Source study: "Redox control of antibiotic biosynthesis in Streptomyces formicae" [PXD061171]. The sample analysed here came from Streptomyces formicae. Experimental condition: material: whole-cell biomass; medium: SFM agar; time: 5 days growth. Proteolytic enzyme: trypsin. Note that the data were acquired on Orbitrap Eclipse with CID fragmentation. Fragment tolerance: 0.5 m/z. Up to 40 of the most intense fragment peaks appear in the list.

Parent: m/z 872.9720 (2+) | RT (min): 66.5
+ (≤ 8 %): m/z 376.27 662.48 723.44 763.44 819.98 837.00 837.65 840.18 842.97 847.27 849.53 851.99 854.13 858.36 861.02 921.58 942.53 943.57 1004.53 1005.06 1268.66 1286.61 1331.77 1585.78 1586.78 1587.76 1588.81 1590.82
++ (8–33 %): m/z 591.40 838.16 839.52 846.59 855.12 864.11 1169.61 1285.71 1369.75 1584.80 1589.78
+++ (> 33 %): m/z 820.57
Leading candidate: (tmtpro)-ATVGEEMHALVQR - 0.90
Modifications: a TMTpro tag on the N-terminus
Chemical formula: C68[13C]7H126N20[15N]2O23S
Monoisotopic mass: 1743.9262 Da
Mass error: +1.8 ppm
Explained intensity: 13%
Bond coverage: 4 of 12
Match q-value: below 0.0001
Source protein: Protein containing aminopeptidase domain (KY5_0152c, A0A291Q0F9)
Residues: 2-14
Species: Streptomyces formicae
Neutral mass: 1743.929 Da
Assignments: y_6 723.44, y_10 1169.61, y_11 1268.66, y_12 1369.75, b_1 376.27, b_7-H2O 1004.53, prec-H2O^2 864.11